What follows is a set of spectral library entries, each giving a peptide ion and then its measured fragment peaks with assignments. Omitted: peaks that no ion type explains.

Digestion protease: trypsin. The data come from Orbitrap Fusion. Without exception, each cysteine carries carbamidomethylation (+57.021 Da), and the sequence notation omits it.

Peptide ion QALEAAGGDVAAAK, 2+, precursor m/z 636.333
101.071 16 a1+
102.055 28 imm. E
129.102 100 y1-H2O+
130.086 25 y1-NH3+
147.113 45 y1+
172.107 16 a2+
182.092 40 b2-H2O+
200.103 33 b2+
201.123 8 y2-NH3+
242.149 9 int. VAA
289.186 8 y3+
296.160 11 b3-NH3+
313.188 26 b3+
360.222 13 y4+
627.820 10 prec-NH3++
688.359 36 y8+
759.401 24 y9+
830.431 38 y10+
959.477 26 y11+
1072.553 11 y12+
Confidence: high

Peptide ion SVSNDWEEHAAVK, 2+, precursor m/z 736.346
159.091 9 imm. W
159.112 100 a2+
169.096 6 b2-H2O+
187.108 40 b2+
242.149 8 int. AAV
246.180 13 y2+
317.108 22 int. SND
317.217 10 y3+
388.254 14 y4+
525.311 13 y5+
643.297 9 y11++
643.796 10 y11++ isotope
654.352 21 y6+
783.400 10 y7+
969.472 25 y8+
1084.484 25 y9+
1285.583 25 y11+
1286.588 33 y11+ isotope
Confidence: high

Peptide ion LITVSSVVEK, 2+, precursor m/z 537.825
173.128 20 int. TV-CO
187.144 6 int. IT-CO
197.127 8 int. IT-H2O
199.180 100 a2+
201.124 27 int. TV
215.139 9 int. IT
227.175 35 b2+
229.117 8 int. VE
258.145 18 y2-H2O+
276.155 7 y2+
310.212 7 b3-H2O+
328.222 9 b3+
375.224 12 y3+
648.358 32 y6+
848.470 68 y8+
Confidence: high